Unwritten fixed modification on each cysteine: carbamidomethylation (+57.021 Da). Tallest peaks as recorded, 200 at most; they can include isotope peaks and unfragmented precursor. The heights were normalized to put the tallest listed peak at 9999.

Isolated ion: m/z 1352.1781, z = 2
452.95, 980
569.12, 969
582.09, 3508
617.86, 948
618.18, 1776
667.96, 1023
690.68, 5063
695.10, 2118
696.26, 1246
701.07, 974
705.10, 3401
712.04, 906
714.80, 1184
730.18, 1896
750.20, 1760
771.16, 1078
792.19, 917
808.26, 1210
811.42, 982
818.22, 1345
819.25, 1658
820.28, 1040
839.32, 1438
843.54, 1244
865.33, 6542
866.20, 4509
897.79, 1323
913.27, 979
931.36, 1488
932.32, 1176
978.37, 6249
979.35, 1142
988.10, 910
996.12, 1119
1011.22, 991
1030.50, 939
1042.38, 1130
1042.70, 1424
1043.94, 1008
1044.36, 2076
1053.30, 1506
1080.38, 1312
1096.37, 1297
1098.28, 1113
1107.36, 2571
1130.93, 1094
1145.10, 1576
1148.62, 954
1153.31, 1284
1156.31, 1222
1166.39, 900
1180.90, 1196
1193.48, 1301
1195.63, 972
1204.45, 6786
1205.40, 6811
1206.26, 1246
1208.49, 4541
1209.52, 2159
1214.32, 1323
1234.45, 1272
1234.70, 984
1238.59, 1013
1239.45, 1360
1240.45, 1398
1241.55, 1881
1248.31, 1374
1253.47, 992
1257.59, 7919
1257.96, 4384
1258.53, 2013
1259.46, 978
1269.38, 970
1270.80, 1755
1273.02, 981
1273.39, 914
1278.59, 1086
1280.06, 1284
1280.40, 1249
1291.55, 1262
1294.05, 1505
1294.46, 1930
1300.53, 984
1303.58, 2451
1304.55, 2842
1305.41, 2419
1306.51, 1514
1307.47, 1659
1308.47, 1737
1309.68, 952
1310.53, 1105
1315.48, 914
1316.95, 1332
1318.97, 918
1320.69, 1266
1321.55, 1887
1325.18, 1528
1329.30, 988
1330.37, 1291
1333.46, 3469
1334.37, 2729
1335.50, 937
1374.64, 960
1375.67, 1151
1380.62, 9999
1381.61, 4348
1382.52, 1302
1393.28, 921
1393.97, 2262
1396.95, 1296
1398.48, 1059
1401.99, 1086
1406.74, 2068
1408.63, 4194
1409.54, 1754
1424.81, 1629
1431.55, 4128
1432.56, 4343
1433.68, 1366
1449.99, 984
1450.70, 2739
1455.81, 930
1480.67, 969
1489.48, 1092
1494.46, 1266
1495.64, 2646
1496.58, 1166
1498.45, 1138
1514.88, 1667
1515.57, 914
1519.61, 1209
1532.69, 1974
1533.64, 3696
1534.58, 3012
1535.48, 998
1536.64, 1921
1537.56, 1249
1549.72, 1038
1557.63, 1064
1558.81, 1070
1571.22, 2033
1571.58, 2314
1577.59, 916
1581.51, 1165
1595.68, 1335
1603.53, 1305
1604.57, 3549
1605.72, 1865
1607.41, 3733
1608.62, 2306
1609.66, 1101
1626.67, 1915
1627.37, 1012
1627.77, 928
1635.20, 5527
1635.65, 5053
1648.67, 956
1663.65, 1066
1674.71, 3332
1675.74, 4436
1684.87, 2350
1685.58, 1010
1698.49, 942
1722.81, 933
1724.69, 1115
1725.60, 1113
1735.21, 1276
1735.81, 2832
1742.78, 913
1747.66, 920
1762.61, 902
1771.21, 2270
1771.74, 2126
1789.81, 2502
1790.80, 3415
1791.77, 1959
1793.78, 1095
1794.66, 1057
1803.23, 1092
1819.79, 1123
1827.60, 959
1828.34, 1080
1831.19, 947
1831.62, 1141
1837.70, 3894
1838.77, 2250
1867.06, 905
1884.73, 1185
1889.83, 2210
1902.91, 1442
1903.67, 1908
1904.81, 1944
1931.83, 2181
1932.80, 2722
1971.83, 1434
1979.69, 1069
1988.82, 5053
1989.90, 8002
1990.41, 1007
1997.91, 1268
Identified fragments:
582.09: y_4
808.26: y_6 +LI
865.33: y_7 +G
978.37: y_8 +L
1107.36: y_9 +E
1208.49: y_10 +T
1321.55: y_11 +L
1408.63: y_12 +S
705.10: y_12 2+
1536.64: y_13 +Q
1989.90: y_18
771.16: b_8
1096.37: b_11 +PDL
1495.64: b_15
1303.58: y_11-H2O
1304.55: y_11-NH3
1519.61: y_13-NH3
866.20: y_7 isotope
979.35: y_8 isotope
1209.52: y_10 isotope
1305.41: y_11-NH3 isotope
1409.54: y_12 isotope
1496.58: b_15 isotope
1537.56: y_13 isotope
What it could be:
- DGEIEVAGPDLAQSLTELGLIDEYR (prob. 0.65)
- DGEIEVAGPNLAQSLTELGLIDEYR as its M+1 isotope (prob. 0.25)
More than one sequence is compatible with the scan.

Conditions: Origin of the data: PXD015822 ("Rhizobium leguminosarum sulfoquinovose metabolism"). Derived from Rhizobium cf. leguminosarum. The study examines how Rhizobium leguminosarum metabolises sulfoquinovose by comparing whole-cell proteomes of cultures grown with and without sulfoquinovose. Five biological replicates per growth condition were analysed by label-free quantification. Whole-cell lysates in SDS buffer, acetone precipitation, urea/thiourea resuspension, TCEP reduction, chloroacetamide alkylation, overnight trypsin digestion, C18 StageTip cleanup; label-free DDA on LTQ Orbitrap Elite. Sample conditions: material: whole cell lysate; treatment: sulfoquinovose. The digesting enzyme was trypsin. Spectra from LTQ Orbitrap Elite, fragmentation method CID. Low-resolution MS/MS; allow 0.5 m/z on fragment masses.